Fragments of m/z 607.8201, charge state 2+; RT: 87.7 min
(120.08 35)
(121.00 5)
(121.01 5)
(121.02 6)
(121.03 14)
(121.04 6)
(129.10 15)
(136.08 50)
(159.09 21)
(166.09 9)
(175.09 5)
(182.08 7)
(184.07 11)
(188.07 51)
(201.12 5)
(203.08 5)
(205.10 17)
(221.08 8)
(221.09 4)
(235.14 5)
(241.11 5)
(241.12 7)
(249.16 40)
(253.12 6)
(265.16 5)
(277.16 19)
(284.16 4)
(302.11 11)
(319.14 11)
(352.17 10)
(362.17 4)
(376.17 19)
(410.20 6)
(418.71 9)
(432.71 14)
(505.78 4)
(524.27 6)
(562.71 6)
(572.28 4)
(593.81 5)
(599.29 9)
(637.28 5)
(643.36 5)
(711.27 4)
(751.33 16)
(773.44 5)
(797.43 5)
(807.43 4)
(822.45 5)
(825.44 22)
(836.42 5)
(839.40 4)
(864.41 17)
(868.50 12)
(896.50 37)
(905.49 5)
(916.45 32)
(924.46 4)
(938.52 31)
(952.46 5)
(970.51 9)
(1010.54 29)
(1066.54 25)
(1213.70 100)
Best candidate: FPLREPGVNW (confident)
Elemental formula: C58H83N15O14
Bond coverage: 5 of 9
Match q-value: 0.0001
From protein: Opioid growth factor receptor (OGFR, Q9NZT2)
Residues: 135-144
Taxon: Homo sapiens
Precursor neutral mass: 1213.626 Da
Residues whose order the peaks leave open: F1-P2, L3-E5, P6-G7
Annotation: [(120.08, "Imm-F"), (159.09, "Imm-W"), (205.10, "y1"), (302.11, "y2-NH3"), (319.14, "y2"), (505.78, "b9^2+"), (572.28, "y5"), (643.36, "b5"), (797.43, "b7"), (868.50, "a8"), (896.50, "b8"), (970.51, "y8"), (1010.54, "b9")]

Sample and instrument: Taxonomy: Homo sapiens. Sample details: material: primary tumor tissue (colon); clinical group: colorectal adenocarcinoma; extract: HLA class I peptides (W6/32 immunoprecipitation). The peptides went into the measurement without being digested by a protease. Acquisition instrument: Orbitrap Ascend.